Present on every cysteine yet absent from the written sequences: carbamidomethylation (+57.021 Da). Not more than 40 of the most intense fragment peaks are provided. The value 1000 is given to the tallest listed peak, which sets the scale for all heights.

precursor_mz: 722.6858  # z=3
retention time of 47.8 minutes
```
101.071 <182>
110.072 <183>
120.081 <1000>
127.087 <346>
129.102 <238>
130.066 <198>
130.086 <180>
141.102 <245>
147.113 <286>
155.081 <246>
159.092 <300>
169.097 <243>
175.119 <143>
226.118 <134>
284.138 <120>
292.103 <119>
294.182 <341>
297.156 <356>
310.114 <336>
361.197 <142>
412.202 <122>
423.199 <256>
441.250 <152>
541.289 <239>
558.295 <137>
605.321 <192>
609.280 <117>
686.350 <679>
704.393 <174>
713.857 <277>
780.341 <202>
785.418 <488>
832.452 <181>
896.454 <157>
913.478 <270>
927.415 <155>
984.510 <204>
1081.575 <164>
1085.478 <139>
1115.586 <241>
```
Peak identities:
- 147.113: y1 +K
- 294.182: y2 +F
- 441.250: y3 +F
- 686.350: y6 +SSA
- 785.418: y7 +V
- 913.478: y8 +Q
- 984.510: y9 +A
- 1081.575: y10 +P
- 541.289: y10^2+
- 310.114: b3 +GDH
- 423.199: b4 +L
- 609.280: b5 +W
- 780.341: b7 +NG
- 927.415: b8 +F
- 1085.478: b10 +TG
- 129.102: y1-H2O
- 130.086: y1-NH3
- 896.454: y8-NH3
- 713.857: y14-NH3^2+
- 292.103: b3-H2O
- 127.087: int(GP-CO)
- 141.102: int(PA-CO)
- 155.081: int(GP)
- 169.097: int(PA)
- 226.118: int(GPA)
- 297.156: int(PAQ)
- 101.071: immonium Q
- 110.072: immonium H
- 120.081: immonium F
- 159.092: immonium W
Best hit: GDHLWNGFTGPAQVSSAFFK (secure, 99%)
Mods: none
Molecular formula: C101H140N26O28
Monoisotopic mass: 2165.0330 Da
Mass error: +1.2 ppm
Cleavages seen: 13 of 19
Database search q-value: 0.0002
From protein: Hemopexin (hpxb, A0A1S3MVQ2)
Residues: 69-88
Species: Salmo salar
Neutral mass: 2165.036 Da
Order not fixed by the main ion series: G1-H3, N6-G7, T9-G10, S15-A17
Likely also present: QGGSPWQVMIWR/2 at m/z 722.86, with y1 175.119, y2 361.197, y4 605.321, y5 704.393, y6 832.452, y8 1115.586

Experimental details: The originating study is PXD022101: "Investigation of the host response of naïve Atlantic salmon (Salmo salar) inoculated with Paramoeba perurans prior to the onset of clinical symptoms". Organism of origin: Salmo salar. The sample: material: blood serum. Peptides were generated by digestion with trypsin. MS/MS on Q Exactive, fragmentation by HCD.